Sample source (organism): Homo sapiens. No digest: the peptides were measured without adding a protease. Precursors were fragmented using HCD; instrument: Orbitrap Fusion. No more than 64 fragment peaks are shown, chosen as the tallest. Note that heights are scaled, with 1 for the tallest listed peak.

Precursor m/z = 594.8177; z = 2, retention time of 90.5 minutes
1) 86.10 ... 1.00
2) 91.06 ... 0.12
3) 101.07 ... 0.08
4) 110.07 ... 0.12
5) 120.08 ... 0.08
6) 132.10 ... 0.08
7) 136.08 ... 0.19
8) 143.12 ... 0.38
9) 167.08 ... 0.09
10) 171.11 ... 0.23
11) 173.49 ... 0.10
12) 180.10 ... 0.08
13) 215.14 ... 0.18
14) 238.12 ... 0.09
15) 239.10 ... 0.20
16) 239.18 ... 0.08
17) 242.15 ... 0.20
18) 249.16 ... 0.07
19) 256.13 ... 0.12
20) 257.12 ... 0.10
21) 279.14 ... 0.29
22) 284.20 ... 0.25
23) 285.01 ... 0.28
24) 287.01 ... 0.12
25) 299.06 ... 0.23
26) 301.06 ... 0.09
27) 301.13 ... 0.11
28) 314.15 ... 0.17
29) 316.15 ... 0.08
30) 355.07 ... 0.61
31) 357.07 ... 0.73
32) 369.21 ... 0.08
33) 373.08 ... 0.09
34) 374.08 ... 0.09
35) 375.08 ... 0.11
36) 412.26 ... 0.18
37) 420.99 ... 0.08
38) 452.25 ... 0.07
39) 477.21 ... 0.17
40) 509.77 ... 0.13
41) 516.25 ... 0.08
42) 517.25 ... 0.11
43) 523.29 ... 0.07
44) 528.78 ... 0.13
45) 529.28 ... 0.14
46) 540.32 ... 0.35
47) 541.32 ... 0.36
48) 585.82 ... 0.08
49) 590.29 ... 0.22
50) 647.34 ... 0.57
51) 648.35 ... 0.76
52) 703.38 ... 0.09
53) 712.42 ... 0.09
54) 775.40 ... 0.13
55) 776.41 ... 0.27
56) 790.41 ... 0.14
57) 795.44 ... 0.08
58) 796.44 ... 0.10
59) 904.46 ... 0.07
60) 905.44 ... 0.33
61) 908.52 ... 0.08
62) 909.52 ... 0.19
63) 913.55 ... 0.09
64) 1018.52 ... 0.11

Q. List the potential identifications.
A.
1) GLIDSLIYHSA (prob. 99%)

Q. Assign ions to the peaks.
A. 314.15 [y3], 477.21 [y4], 590.29 [y5], 703.38 [y6], 790.41 [y7], 905.44 [y8], 1018.52 [y9], 509.77 [y9++], 171.11 [b2], 284.20 [b3], 712.42 [b7], 143.12 [a2], 316.15 [internal-IDS], 86.10 [imm(L/I)], 110.07 [imm(H)], 136.08 [imm(Y)]
Probable co-eluting peptide: GLLQQPSALM(+15.99)L/2 at m/z 593.83, with 132.10 [y1], 279.14 [y2], 412.26 [b4], 540.32 [b5], 647.34 [y6], 775.40 [y7], 795.44 [b8], 908.52 [b9]